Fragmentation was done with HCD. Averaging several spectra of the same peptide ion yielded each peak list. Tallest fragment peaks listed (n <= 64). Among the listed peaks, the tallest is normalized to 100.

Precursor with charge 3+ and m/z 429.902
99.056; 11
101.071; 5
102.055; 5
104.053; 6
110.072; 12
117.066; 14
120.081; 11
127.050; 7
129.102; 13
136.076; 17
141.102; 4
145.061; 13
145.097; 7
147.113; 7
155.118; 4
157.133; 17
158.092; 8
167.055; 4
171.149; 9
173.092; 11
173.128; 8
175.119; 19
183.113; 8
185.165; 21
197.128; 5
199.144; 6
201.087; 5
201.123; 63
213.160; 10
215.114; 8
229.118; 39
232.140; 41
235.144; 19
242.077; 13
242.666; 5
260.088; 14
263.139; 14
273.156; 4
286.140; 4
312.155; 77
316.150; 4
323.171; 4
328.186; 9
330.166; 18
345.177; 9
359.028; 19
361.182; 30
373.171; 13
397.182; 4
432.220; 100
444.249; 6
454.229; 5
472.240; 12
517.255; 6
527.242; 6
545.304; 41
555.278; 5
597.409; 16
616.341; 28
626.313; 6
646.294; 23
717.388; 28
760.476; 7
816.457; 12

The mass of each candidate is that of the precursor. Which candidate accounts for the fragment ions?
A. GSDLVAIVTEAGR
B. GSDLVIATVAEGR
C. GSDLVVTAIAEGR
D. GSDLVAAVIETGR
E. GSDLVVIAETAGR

Option C, GSDLVVTAIAEGR. Matched b and y fragment ions: 8 for A, 9 for B, 13 for C, 7 for D and 8 for E.

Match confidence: high, 99%
Ion assignments:
- y4, 432.220
- internal-VT, 201.123
- y5, 545.304
- y2, 232.140
- internal-DL, 229.118
- y3, 361.182
- y6, 616.341
- y7, 717.388
- internal-LV-CO, 185.165
- y1, 175.119
- a2, 117.066
- b3, 260.088
- b2, 145.061
- b4, 373.171
- b3-H2O, 242.077
- b5, 472.240
- y8, 816.457
- internal-TA, 173.092
- internal-LV, 213.160
- internal-VV-CO, 171.149
- internal-DLV, 328.186
- a4, 345.177
- y1-NH3, 158.092
- y2-NH3, 215.114
- internal-VT-H2O, 183.113
- internal-VT-CO, 173.128
- internal-TA-CO, 145.097
- b2-H2O, 127.050
- a5, 444.249
- internal-VV, 199.144
- b5-H2O, 454.229
- immonium E, 102.055
- internal-AE, 201.087
- y5++, 273.156
- internal-SDL, 316.150